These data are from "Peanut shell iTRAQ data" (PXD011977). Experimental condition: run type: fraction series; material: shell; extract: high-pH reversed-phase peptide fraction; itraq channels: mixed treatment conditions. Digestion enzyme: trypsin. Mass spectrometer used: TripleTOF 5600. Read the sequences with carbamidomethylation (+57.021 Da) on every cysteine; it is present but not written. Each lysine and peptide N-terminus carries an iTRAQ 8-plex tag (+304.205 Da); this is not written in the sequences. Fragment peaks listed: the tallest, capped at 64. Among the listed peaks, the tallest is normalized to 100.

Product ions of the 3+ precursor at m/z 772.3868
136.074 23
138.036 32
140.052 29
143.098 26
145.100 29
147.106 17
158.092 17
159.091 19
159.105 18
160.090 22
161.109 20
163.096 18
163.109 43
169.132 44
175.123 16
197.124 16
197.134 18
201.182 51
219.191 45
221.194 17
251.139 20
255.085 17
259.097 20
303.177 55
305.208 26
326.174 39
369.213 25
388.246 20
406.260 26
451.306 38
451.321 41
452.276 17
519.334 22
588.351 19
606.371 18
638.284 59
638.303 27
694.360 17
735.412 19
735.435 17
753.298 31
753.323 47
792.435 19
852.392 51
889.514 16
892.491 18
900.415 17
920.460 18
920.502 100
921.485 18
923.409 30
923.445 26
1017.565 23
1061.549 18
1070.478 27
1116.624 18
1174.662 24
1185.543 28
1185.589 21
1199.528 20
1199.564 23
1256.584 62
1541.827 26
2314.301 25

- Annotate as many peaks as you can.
  303.177 [y3 +AGR], 638.284 [y6 +YGD], 753.323 [y7 +D], 852.392 [y8 +V], 923.409 [y9 +A], 1070.478 [y10 +F], 1199.528 [y11 +E], 406.260 [b1 +T], 606.371 [b3 +LS], 735.412 [b4 +E], 792.435 [b5 +G], 920.502 [b6 +Q], 1017.565 [b7 +P], 1116.624 [b8 +V], 158.092 [y1-NH3], 136.074 [imm(Y)]

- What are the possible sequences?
  TLSEGQPVEFAVDYGDAGR
Probability: 99%